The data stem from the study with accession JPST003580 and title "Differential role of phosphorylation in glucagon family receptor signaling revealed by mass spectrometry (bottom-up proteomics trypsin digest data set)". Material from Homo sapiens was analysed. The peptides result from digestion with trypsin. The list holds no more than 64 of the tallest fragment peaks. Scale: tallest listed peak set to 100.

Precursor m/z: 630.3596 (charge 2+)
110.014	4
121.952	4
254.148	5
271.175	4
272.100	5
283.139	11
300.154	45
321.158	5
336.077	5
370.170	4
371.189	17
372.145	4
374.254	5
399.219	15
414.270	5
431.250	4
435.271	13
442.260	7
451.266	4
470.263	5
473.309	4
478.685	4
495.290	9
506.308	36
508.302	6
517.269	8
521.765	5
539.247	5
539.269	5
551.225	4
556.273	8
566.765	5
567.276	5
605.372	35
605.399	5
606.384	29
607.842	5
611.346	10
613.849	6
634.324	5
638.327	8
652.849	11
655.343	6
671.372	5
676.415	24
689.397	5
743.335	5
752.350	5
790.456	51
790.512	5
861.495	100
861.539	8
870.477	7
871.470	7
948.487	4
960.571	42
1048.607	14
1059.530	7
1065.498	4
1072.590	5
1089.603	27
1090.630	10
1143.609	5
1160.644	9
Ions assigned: 435.271: y3; 506.308: y4; 605.372: y5; 676.415: y6; 790.456: y7; 861.495: y8; 431.250: y8(2+); 960.571: y9; 1089.603: y10; 1160.644: y11; 300.154: b3; 399.219: b4; 470.263: b5; 655.343: b7; 271.175: y2-NH3; 1072.590: y10-NH3; 1143.609: y11-NH3; 567.276: b6-NH3; 371.189: int(AEVA)
Proposed sequence: VAEVANAVAFIR [confident]
Monoisotopic mass: 1258.7034 Da | Matched intensity: 60% | Protein match: ATP-binding cassette sub-family B member 10, mitochondrial (ABCB10, Q9NRK6) | Location: 606-617 | Species: Homo sapiens | Precursor neutral mass: 1258.705 Da | Residues whose order the peaks leave open: F10-R12